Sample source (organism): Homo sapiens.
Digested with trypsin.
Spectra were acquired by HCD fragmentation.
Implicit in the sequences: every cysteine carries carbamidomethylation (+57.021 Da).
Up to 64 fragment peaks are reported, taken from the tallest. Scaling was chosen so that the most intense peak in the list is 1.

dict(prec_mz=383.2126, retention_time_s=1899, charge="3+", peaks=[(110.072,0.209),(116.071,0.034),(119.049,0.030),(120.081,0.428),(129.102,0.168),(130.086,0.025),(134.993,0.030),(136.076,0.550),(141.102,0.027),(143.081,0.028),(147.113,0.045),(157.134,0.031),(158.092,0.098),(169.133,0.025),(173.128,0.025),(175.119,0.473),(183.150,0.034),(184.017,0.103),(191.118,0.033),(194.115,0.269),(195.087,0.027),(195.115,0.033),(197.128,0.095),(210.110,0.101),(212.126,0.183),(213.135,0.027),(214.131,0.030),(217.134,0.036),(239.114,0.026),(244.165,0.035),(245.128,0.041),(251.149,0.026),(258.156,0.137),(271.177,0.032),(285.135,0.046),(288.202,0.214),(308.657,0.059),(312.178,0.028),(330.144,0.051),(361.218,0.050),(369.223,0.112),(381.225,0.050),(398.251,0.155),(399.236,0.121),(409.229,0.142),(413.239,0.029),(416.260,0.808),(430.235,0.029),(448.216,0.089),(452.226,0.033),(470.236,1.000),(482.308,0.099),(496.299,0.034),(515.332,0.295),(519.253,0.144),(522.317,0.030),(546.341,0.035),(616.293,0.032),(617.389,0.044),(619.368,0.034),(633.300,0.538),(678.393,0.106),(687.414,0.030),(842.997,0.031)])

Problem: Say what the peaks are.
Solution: 136.076 (Imm-Y), 158.092 (y1-NH3), 175.119 (y1), 258.156 (b2), 271.177 (y2-NH3), 288.202 (y2), 398.251 (y3-H2O), 399.236 (y3-NH3), 416.260 (y3), 452.226 (b4-H2O), 470.236 (b4), 515.332 (y4), 633.300 (b5), 678.393 (y5)

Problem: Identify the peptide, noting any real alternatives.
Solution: RTPDYVQIR
Confidence: 0.99

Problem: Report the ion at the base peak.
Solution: m/z 470.236 is labelled b4, which refers to the first 4 residues (RTPD), charge 1+.

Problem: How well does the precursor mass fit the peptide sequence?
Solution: The deviation from the calculated m/z of 383.2121 is +1.2 ppm.

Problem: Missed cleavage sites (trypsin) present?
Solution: 1 skipped, after R1.